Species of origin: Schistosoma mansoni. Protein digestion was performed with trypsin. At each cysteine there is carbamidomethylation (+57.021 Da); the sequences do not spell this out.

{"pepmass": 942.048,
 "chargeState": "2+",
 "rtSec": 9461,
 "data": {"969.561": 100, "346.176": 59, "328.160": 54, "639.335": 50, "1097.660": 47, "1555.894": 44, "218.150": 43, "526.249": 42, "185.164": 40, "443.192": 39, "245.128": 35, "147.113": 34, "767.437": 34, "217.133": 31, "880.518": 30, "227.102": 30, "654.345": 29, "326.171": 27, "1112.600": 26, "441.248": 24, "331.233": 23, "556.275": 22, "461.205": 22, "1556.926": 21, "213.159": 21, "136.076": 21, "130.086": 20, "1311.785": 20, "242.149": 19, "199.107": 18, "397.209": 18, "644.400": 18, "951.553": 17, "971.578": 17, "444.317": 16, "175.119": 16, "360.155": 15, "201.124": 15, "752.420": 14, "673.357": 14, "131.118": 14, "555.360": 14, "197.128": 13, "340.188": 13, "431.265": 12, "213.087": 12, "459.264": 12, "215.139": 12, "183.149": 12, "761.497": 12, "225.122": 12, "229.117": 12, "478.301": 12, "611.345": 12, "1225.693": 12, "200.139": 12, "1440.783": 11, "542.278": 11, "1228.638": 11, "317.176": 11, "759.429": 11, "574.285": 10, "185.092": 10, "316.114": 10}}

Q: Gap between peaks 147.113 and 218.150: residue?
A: The gap equals 71.037 and corresponds to alanine (A), which has a residue mass of 71.037.

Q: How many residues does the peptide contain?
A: Residue count: 17.

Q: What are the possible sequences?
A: VIDPFTIKPIDAELLAK - 0.99

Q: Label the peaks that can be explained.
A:
969.561: y9+
346.176: PFT internal
639.335: PIDAEL internal
1097.660: y10+
1555.894: y14+
218.150: y2+
526.249: PIDAE internal
185.164: a2+
147.113: y1+
326.171: IDP internal
331.233: y3+
461.205: DPFT internal
213.159: b2+
130.086: y1-NH3+
1311.785: y12+
397.209: PIDA internal
644.400: y6+
951.553: y9-H2O+
444.317: y4+
360.155: DPF internal
201.124: y2-NH3+
673.357: b6+
611.345: b11-H2O++
200.139: y2-H2O+
759.429: y7+
316.114: DAE internal

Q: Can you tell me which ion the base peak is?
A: m/z 969.561 is identified as y9+, representing the last 9 residues (PIDAELLAK), charge 1+.